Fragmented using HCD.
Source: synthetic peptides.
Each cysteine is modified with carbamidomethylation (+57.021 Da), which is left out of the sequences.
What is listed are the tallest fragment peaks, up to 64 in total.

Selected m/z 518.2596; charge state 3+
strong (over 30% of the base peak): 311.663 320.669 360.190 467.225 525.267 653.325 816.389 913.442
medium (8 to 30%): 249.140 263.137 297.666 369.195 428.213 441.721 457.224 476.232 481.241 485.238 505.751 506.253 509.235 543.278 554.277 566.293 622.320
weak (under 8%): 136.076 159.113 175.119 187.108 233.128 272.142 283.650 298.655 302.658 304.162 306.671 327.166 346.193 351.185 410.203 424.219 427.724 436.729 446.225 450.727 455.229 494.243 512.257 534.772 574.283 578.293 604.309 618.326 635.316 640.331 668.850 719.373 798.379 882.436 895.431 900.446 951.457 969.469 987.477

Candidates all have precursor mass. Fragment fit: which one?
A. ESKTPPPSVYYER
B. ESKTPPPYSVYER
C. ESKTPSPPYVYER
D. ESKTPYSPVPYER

Choice B (ESKTPPPYSVYER). b and y ions that find a matching peak: 15 for A, 23 for B, 13 for C and 10 for D.

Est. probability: 99%
Explained peaks: Y immonium = 136.076, internal SV-CO = 159.113, y_1 = 175.119, internal SV = 187.108, b_5-H2O^2 = 263.137, b_5^2 = 272.142, y_4^2 = 283.650, y_2 = 304.162, b_6-H2O^2 = 311.663, b_6^2 = 320.669, y_5^2 = 327.166, b_7-H2O^2 = 360.190, b_7^2 = 369.195, b_4-H2O = 428.213, b_8-H2O^2 = 441.721, b_4 = 446.225, b_8^2 = 450.727, internal PPPY = 455.229, y_7^2 = 457.224, y_3 = 467.225, b_9-H2O^2 = 485.238, b_9^2 = 494.243, y_8^2 = 505.751, p-H2O^3 = 512.257, b_5-H2O = 525.267, b_10-H2O^2 = 534.772, b_5 = 543.278, y_9^2 = 554.277, y_4 = 566.293, b_6-H2O = 622.320, y_5-H2O = 635.316, b_6 = 640.331, y_5 = 653.325, y_11^2 = 668.850, b_7-H2O = 719.373, y_6-H2O = 798.379, y_6 = 816.389, b_8-H2O = 882.436, y_7-H2O = 895.431, b_8 = 900.446, y_7 = 913.442, b_9-H2O = 969.469, b_9 = 987.477